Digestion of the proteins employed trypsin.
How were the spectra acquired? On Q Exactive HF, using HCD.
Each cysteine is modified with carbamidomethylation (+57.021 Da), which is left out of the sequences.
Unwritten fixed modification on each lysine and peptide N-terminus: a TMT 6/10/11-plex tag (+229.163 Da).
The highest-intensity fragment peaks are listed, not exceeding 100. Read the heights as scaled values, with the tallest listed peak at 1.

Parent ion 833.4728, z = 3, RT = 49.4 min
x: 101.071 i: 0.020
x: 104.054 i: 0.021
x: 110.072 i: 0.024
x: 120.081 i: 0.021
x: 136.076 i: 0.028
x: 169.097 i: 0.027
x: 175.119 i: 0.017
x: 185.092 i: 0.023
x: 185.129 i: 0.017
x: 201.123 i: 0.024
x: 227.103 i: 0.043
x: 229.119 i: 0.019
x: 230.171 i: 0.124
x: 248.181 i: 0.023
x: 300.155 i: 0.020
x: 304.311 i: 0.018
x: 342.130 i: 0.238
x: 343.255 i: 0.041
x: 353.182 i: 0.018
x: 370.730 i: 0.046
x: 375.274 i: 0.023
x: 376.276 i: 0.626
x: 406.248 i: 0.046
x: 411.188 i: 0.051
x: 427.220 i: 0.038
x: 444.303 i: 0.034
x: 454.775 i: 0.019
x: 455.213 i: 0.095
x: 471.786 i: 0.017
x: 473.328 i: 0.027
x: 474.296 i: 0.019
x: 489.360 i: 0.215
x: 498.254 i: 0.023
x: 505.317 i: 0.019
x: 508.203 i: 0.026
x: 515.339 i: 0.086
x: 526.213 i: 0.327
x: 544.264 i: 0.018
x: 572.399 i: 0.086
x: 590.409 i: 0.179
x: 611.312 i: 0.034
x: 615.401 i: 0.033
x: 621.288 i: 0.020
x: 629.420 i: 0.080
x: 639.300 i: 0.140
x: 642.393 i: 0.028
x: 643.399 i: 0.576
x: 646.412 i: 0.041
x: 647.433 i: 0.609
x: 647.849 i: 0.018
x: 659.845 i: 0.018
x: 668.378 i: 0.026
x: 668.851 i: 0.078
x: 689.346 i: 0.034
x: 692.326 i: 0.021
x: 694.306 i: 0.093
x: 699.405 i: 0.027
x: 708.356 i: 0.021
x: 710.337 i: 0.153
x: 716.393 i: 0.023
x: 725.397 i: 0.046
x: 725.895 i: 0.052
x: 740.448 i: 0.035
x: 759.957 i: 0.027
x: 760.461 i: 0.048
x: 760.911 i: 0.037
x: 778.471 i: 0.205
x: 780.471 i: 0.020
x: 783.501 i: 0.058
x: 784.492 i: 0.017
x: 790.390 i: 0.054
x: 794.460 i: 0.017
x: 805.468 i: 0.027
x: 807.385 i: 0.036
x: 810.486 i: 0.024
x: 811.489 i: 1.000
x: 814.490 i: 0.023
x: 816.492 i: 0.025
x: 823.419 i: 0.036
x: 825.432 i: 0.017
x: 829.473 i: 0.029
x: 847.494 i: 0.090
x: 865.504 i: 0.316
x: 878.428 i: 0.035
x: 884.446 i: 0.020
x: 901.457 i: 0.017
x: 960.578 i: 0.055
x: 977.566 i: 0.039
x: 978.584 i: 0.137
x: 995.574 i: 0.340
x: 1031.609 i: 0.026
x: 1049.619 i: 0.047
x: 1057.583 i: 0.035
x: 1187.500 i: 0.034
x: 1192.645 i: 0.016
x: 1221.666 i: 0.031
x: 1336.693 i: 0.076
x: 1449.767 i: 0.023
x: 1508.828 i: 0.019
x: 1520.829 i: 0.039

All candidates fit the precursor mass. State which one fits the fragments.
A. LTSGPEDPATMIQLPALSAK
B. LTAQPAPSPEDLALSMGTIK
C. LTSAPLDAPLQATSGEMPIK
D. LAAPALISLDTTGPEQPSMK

Choose B, LTAQPAPSPEDLALSMGTIK. Ion matches (b and y): 4 for A, 18 for B, 5 for C and 2 for D.

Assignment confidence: 99%
Annotation: 101.071 imm Q, 104.054 imm M, 169.097 internal PA, 185.092 internal PS, 185.129 internal LA, 201.123 internal LS, 227.103 internal PE, 229.119 internal DL, 230.171 cleaved tag, 300.155 internal DLA, 342.130 internal PED, 343.255 b1, 353.182 internal PAPS, 376.276 y1, 411.188 internal PSPE, 444.303 b2, 455.213 internal PEDL, 489.360 y2, 515.339 b3, 526.213 internal PSPED, 572.399 y3-H2O, 590.409 y3, 615.401 a4, 629.420 y4-H2O, 639.300 internal PSPEDL, 643.399 b4, 647.433 y4, 740.448 b5, 760.461 y5-H2O, 778.471 y5, 794.460 b6-NH3, 811.489 b6, 847.494 y6-H2O, 865.504 y6, 960.578 y7-H2O, 977.566 b8-H2O, 978.584 y7, 995.574 b8, 1031.609 y8-H2O, 1049.619 y8, 1221.666 b10, 1336.693 b11, 1520.829 b13